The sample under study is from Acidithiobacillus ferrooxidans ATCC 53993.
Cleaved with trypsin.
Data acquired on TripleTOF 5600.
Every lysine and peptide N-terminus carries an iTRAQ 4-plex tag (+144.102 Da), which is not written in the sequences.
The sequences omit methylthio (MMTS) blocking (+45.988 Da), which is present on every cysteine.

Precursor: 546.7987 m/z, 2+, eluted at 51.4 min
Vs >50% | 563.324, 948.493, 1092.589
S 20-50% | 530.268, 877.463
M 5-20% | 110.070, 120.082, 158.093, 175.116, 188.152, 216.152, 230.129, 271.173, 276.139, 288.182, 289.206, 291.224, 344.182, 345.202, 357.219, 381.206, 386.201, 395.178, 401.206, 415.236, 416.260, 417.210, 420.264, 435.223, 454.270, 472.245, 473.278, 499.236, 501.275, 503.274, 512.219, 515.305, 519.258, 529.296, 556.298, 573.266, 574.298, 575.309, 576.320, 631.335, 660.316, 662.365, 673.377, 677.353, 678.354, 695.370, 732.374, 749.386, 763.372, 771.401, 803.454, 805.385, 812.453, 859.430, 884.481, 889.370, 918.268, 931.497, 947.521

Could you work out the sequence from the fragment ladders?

At charge 2+, a precursor m/z of 546.7987 gives a neutral mass of 1091.583 Da.

The y ions, taken from the C-terminus, build up from water plus a proton (19.018):
y1 175.116: +156.098 = R
y3 416.260: +241.144 = a gap that may be L/I + Q (this step gives no order)
y4 563.324: +147.064 = F
y5 678.354: +115.030 = D
y6 749.386: +71.032 = A
y7 877.463: +128.077 = Q
Delta (MH+ - last y): 215.13 = A with the terminal +144.10

b ions, from the N-terminus, starting at a proton (1.007):
b 415.236: +414.229 = a gap that may be N + R, after taking off the terminal +144.10 (this step gives no order)
b 530.268: +115.032 = D
b 805.385: +275.117 = a gap that may be F + Q (this step gives no order)
Spacing between the final b ion and MH+ minus water: 269.19 = a gap that may be L/I + R (this step gives no order)

The complement of y 416.260 lies 128.05 from b 805.385: Q
The complement of y 175.116 lies 113.10 from b 805.385: L/I

The spectrum is assigned to AQADFQIR, calculated mass 1091.585 Da. Caveat: nothing in these steps tells L from I.

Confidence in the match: 0.99
Assigned peaks:
- 120.082: F immonium
- 158.093: y1-NH3
- 175.116: y1
- 188.152: a1
- 271.173: y2-NH3
- 415.236: b3
- 416.260: y3
- 530.268: b4
- 563.324: y4
- 660.316: b5-NH3
- 678.354: y5
- 732.374: y6-NH3
- 749.386: y6
- 805.385: b6
- 859.430: y7-H2O
- 877.463: y7